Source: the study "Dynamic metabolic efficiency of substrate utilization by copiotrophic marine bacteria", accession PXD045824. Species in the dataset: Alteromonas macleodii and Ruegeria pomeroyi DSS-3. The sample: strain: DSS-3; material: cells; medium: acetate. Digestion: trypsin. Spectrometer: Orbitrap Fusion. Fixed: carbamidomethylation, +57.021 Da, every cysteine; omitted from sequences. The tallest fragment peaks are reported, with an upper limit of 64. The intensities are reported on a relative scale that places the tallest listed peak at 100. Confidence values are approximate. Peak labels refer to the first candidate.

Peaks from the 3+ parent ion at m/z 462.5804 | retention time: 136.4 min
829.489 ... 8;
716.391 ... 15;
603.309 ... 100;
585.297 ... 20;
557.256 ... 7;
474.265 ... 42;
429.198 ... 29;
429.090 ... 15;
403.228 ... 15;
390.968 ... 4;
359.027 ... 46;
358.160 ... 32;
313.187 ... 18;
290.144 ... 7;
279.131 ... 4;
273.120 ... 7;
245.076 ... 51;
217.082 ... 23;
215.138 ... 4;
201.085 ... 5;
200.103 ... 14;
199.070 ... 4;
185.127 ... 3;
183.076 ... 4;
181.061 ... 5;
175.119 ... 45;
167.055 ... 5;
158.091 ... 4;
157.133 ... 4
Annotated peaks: 603.309 = y5, 245.076 = b2, 175.119 = y1, 474.265 = y4, 358.160 = b3, 429.198 = b4, 217.082 = a2, 585.297 = y5-H2O, 313.187 = int(IAQ), 716.391 = y6, 403.228 = y3, 200.103 = int(AQ), 273.120 = y2-NH3, 290.144 = y2, 557.256 = b5, 201.085 = int(EA), 183.076 = int(EA-H2O), 158.091 = y1-NH3, 157.133 = int(IA-CO), 185.127 = int(IA)
Candidate sequences:
  DEIAQLIEALDR | 99%
Chemical formula: C59H100N16O22 | Precursor error: -0.3 ppm | Share of listed intensity explained: 82% | Backbone bonds with an ion: 10 of 11 | Source protein: Aminotransferase, class V (SPO1916, Q5LS54) | Position in protein: 394-405